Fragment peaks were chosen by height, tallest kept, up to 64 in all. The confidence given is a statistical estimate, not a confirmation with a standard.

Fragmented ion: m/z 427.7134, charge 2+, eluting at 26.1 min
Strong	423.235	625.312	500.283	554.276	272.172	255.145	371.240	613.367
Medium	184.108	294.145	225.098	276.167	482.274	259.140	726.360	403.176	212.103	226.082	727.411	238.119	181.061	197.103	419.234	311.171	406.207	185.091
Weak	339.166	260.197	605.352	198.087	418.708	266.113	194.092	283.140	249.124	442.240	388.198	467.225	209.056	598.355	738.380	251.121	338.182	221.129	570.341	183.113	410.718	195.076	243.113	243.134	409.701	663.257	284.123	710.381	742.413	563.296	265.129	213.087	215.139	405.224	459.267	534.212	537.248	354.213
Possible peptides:
  QTAMFTR (confidence 99%)
Modified residues: none
Explained intensity: 31%
Bond coverage: 5 of 6
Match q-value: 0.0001
Residues the ladder does not order: T6-R7
Fragment matches:
276.17,y2
423.24,y3
554.28,y4
625.31,y5
726.36,y6
259.14,y2-NH3
405.22,y3-H2O
406.21,y3-NH3
537.25,y4-NH3
212.10,b2-H2O
213.09,b2-NH3
283.14,b3-H2O
284.12,b3-NH3
418.71,parent-H2O++
Further peaks fit a co-eluting peptide: QNIEVPR (2+), giving y2 272.17, y3 371.24, y4 500.28, y5 613.37, y6 727.41

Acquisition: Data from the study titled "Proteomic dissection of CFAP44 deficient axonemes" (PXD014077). The sample derives from Leishmania mexicana MHOM/GT/2001/U1103. Recorded for this sample: strain: MHOM/GT/2001/U1103 Cas9 T7; material: flagellar skeletons (axonemes) of promastigotes; genotype: parental (Cas9 T7); extract: detergent- and salt-insoluble flagellar skeleton fraction. Digested with trypsin. The fragmentation method was HCD, and the measurements were made on Q Exactive.